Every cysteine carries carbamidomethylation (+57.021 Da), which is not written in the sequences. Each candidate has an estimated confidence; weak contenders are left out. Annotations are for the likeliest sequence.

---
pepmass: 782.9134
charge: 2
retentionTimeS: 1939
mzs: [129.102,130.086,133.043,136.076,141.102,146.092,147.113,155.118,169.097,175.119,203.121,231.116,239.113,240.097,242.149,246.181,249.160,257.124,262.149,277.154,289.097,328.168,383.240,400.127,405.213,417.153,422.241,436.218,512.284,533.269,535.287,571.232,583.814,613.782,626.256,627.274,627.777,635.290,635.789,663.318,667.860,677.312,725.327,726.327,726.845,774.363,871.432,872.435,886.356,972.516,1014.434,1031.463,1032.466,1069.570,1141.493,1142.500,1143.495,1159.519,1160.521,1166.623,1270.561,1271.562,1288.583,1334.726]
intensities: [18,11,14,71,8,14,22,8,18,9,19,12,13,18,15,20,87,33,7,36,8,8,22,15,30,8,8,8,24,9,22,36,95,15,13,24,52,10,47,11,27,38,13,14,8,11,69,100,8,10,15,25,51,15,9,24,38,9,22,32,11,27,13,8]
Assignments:
ion	m/z
y1 +K	147.113
y2 +V	246.181
y8	972.516
y9 +P	1069.570
y9^2	535.287
y10 +P	1166.623
y10^2	583.814
y12^2 +PA	667.860
b2 +VM	231.116
b3 +P	328.168
y1-18	129.102
y1-17	130.086
a2	203.121
Candidates:
1. VMPAPPPKEN[Deamidated]AWVK 0.65

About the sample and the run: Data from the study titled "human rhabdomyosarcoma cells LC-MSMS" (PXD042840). The origin of the sample is Homo sapiens. Sample details: run type: blank. The proteins were cleaved with trypsin. Acquisition: HCD on Q Exactive HF.